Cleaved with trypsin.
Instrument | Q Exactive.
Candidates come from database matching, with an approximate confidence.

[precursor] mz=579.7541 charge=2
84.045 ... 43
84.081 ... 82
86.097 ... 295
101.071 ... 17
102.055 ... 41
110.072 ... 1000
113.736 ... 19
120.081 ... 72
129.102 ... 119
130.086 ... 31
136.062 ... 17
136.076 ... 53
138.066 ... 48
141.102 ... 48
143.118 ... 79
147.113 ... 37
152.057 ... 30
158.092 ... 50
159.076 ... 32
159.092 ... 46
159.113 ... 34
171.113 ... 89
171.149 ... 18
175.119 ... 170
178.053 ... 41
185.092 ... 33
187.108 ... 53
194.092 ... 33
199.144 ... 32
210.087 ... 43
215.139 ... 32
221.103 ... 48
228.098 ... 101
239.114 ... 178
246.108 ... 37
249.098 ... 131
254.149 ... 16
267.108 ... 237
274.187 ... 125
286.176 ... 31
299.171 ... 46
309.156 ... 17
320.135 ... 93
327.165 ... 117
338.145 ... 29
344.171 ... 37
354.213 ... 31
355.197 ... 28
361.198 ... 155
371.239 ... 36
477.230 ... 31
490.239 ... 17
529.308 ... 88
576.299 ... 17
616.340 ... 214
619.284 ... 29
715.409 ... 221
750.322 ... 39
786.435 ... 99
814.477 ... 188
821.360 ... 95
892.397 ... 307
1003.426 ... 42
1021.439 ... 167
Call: HEAAMEEWR (prob. 99%)
Modifications: none
Elemental formula: C49H71N15O16S
Precursor error: +1.1 ppm
Cleavages seen: 8 of 8
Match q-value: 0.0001
Precursor neutral mass: 1157.494 Da
Assignments:
84.045 ... 43 (E-H2O immonium)
84.081 ... 82 (none)
86.097 ... 295 (none)
101.071 ... 17 (none)
102.055 ... 41 (E immonium)
110.072 ... 1000 (H immonium)
113.736 ... 19 (none)
120.081 ... 72 (none)
129.102 ... 119 (none)
130.086 ... 31 (none)
136.062 ... 17 (none)
136.076 ... 53 (none)
138.066 ... 48 (none)
141.102 ... 48 (none)
143.118 ... 79 (none)
147.113 ... 37 (none)
152.057 ... 30 (none)
158.092 ... 50 (y1-NH3)
159.076 ... 32 (none)
159.092 ... 46 (W immonium)
159.113 ... 34 (none)
171.113 ... 89 (none)
171.149 ... 18 (none)
175.119 ... 170 (y1)
178.053 ... 41 (none)
185.092 ... 33 (none)
187.108 ... 53 (none)
194.092 ... 33 (none)
199.144 ... 32 (none)
210.087 ... 43 (none)
215.139 ... 32 (none)
221.103 ... 48 (none)
228.098 ... 101 (none)
239.114 ... 178 (a2)
246.108 ... 37 (none)
249.098 ... 131 (b2-H2O)
254.149 ... 16 (none)
267.108 ... 237 (b2)
274.187 ... 125 (none)
286.176 ... 31 (none)
299.171 ... 46 (none)
309.156 ... 17 (none)
320.135 ... 93 (b3-H2O)
327.165 ... 117 (none)
338.145 ... 29 (b3)
344.171 ... 37 (y2-NH3)
354.213 ... 31 (none)
355.197 ... 28 (none)
361.198 ... 155 (y2)
371.239 ... 36 (none)
477.230 ... 31 (none)
490.239 ... 17 (y3)
529.308 ... 88 (none)
576.299 ... 17 (none)
616.340 ... 214 (none)
619.284 ... 29 (y4)
715.409 ... 221 (none)
750.322 ... 39 (y5)
786.435 ... 99 (none)
814.477 ... 188 (none)
821.360 ... 95 (y6)
892.397 ... 307 (y7)
1003.426 ... 42 (y8-H2O)
1021.439 ... 167 (y8)
Apparently also in the isolation window: ASSVVVSGTPVR (2+, m/z 579.83): b2 159.076, b3 246.108, y2 274.187, y3 371.239, y5 529.308, y6 616.340, y7 715.409, y8 814.477